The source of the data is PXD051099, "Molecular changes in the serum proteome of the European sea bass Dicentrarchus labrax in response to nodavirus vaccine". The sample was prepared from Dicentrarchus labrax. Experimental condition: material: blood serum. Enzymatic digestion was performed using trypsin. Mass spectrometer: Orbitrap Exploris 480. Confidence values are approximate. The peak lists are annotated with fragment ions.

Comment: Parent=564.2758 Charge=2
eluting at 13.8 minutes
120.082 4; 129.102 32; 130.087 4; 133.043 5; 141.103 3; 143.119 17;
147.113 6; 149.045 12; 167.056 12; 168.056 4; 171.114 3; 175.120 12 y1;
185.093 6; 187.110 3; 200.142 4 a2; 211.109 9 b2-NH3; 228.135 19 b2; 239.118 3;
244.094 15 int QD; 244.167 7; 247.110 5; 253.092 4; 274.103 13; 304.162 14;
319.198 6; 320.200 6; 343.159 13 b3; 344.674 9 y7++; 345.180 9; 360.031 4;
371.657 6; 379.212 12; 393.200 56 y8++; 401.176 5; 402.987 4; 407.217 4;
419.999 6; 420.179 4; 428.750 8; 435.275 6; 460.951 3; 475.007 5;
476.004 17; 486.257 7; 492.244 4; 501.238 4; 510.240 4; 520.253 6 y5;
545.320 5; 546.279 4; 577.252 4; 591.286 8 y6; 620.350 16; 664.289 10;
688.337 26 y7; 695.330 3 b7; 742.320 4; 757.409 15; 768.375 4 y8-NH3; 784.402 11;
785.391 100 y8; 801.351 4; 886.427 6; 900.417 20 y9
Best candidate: VQDPPASGSNR (0.99)
PTMs: none | Bonds covered: 7 of 10 | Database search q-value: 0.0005